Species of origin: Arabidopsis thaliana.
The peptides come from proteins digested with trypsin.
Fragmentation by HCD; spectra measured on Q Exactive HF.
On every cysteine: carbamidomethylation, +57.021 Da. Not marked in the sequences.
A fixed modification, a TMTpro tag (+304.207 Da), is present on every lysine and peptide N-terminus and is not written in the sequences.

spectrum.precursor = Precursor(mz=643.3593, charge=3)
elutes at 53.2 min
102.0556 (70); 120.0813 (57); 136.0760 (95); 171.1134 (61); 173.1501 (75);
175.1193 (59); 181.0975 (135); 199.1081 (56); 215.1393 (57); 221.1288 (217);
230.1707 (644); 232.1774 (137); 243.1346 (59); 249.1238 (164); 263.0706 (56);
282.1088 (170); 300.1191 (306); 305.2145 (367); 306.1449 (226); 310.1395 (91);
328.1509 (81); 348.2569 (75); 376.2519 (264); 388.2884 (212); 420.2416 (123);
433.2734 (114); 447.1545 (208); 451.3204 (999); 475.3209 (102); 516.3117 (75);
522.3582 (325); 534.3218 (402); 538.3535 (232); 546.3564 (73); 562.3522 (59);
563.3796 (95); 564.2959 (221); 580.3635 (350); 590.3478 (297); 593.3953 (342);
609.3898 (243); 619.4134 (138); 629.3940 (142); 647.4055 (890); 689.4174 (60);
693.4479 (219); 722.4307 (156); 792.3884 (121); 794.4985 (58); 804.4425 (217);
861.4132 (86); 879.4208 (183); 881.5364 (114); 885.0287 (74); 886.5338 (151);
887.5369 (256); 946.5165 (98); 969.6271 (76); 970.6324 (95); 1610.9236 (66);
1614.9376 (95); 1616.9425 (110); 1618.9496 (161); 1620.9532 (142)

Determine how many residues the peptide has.
13 residues in total.

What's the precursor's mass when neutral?
Applying (m/z − 1.00728) × 3 yields 1927.056 Da.

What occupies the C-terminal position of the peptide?
Lysine, K.

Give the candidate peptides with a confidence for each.
GATLPSDM[Oxidation]LEAAK 98%

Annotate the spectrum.
imm. E 102.0556, PSD-H2O internal 282.1088, PSD internal 300.1191, cleaved tag 305.2145, b(2) 433.2734, PSDM[Oxidation] internal 447.1545, y(1) 451.3204, b(3)-H2O 516.3117, y(2) 522.3582, b(3) 534.3218, y(3) 593.3953, a(4) 619.4134, b(4)-H2O 629.3940, b(4) 647.4055, y(4) 722.4307, b(7) 946.5165
Probably co-isolated: AVDVDKLEK, charge 3, m/z 643.73; its peaks: b(2) 475.3209, y(2) 580.3635, b(3) 590.3478, b(4) 689.4174, y(3) 693.4479, b(5) 804.4425